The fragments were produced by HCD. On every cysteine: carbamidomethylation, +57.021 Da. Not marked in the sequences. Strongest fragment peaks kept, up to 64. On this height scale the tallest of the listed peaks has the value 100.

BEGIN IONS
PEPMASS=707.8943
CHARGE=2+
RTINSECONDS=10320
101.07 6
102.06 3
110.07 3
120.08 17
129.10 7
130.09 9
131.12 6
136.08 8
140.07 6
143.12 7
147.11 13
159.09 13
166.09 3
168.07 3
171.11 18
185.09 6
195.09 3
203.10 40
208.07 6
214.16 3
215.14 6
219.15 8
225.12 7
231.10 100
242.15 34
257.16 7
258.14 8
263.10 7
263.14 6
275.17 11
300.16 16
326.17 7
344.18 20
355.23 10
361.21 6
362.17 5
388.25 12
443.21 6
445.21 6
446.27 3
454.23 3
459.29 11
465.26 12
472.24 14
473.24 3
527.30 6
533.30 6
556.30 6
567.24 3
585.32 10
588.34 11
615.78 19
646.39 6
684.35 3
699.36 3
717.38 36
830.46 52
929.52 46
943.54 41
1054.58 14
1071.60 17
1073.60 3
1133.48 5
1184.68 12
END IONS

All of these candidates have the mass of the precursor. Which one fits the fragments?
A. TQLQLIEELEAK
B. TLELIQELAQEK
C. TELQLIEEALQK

C, which is TELQLIEEALQK. Counting the matched b and y ions gives 1 for A, 6 for B and 14 for C.

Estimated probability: 0.99
Annotated peaks:
- 101.07: imm. Q
- 102.06: imm. E
- 129.10: y1-H2O+
- 130.09: y1-NH3+
- 147.11: y1+
- 203.10: a2+
- 214.16: internal LQ-CO
- 231.10: b2+
- 242.15: internal LQ
- 257.16: y2-H2O+
- 258.14: y2-NH3+
- 275.17: y2+
- 326.17: b3-H2O+
- 344.18: b3+
- 355.23: internal LQL
- 388.25: y3+
- 443.21: internal IEEA
- 454.23: b4-H2O+
- 459.29: y4+
- 472.24: b4+
- 527.30: y9-H2O++
- 585.32: b5+
- 588.34: y5+
- 699.36: y6-H2O+
- 717.38: y6+
- 830.46: y7+
- 943.54: y8+
- 1054.58: y9-NH3+
- 1071.60: y9+
- 1184.68: y10+
Another precursor seems to contribute: VAEWPWLSGTIR, 2+, precursor 707.88. Ions: b2+ 171.11, b3+ 300.16, y4+ 446.27, y5+ 533.30, y6+ 646.39, y8+ 929.52